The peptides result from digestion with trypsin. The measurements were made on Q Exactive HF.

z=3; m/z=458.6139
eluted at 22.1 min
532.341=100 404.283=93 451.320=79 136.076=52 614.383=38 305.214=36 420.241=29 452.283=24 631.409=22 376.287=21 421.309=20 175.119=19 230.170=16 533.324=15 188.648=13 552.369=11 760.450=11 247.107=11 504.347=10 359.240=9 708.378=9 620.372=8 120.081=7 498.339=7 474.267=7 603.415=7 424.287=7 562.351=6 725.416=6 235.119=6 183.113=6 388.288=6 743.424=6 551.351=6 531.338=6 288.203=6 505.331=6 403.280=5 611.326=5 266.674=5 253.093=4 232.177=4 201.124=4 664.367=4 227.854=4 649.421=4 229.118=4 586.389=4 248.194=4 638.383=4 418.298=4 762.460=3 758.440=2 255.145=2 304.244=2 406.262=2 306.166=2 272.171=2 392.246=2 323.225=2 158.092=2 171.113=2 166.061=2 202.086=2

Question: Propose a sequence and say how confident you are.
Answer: [TMTpro]-FVSSPTK[TMTpro]
Confidence in the match: firm

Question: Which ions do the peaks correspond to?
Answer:
451.320  y1
305.214  intact tag
452.283  b1
631.409  y3-H2O
552.369  y2
620.372  b3-H2O
120.081  imm. F
424.287  a1
725.416  b4
551.351  b2
649.421  y3
638.383  b3
Probably mixed in: [TMTpro]-DLMPHDLAR [z=3] - y1 175.119, y3 359.240, y4 474.267, b2 533.324, y5 611.326, b3 664.367, y6 708.378